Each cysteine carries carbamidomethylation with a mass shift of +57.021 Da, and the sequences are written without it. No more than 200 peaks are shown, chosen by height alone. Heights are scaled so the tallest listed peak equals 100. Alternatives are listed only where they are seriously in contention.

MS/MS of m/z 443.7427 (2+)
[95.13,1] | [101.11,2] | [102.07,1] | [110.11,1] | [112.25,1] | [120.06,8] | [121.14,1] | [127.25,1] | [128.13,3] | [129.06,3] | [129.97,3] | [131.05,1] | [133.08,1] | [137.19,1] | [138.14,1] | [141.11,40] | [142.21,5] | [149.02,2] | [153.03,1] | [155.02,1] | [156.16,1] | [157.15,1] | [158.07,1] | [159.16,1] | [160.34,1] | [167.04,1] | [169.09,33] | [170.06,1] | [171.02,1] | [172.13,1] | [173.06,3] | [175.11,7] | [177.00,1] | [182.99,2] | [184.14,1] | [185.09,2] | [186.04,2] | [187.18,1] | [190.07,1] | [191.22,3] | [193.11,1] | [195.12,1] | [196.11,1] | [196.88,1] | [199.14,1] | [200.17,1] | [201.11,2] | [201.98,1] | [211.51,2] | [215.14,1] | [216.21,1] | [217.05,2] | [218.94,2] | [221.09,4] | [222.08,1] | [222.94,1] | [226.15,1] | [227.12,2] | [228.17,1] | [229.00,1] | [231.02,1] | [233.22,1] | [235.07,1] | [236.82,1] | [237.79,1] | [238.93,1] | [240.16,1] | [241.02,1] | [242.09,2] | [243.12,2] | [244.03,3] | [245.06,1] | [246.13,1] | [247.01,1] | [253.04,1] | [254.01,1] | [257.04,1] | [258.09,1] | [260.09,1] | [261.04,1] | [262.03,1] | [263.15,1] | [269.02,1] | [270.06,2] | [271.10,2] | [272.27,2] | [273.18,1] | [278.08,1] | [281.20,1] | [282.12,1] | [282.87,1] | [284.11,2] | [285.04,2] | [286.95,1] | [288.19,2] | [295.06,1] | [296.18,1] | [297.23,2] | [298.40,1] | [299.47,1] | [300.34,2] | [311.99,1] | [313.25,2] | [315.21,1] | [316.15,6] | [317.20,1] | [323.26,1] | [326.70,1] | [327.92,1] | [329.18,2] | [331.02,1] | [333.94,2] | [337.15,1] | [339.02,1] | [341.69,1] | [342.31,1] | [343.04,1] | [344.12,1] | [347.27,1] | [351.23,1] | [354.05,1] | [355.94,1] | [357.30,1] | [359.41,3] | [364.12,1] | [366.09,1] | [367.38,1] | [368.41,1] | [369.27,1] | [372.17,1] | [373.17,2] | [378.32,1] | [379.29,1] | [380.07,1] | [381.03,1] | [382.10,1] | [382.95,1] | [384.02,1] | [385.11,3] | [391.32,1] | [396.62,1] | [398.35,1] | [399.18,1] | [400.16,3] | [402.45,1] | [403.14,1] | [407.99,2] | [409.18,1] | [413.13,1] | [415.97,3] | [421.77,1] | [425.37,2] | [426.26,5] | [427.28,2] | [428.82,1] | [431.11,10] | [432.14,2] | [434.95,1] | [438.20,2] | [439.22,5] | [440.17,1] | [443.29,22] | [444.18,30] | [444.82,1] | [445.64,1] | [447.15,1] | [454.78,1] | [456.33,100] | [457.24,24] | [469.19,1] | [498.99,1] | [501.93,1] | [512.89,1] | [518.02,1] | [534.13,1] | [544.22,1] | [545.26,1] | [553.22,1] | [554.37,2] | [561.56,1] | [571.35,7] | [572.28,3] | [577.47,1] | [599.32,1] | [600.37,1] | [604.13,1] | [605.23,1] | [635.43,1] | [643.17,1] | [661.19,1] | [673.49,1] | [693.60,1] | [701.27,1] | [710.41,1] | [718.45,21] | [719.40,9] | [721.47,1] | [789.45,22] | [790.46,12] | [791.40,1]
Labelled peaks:
ion	m/z
y4	456.33
a2	141.11
b2	169.09
y4 isotope	457.24
y7	789.45
y6	718.45
y7 isotope	790.46
b4	431.11
y6 isotope	719.40
imm F	120.06
y1	175.11
b3	316.15
y4-NH3	439.22
b4 isotope	432.14
y4-NH3 isotope	440.17
Plausible peptides:
- PAFDPALR (prob. 99%)
Modified residues: none
Elemental formula: C41H63N11O11
Monoisotopic mass: 885.4709 Da
Error: -0.0 ppm
Bonds covered: 5 of 7

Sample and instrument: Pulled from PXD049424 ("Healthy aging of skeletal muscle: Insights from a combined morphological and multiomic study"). The sample originates from Homo sapiens. Experimental condition: material: skeletal muscle biopsy; clinical group: healthy (no neuromuscular disorder); extract: whole tissue protein lysate, tryptic digest. Proteolysis: trypsin. Data were collected with HCD fragmentation on Orbitrap Fusion Lumos. The fragment scans are low resolution (about ±0.5 m/z).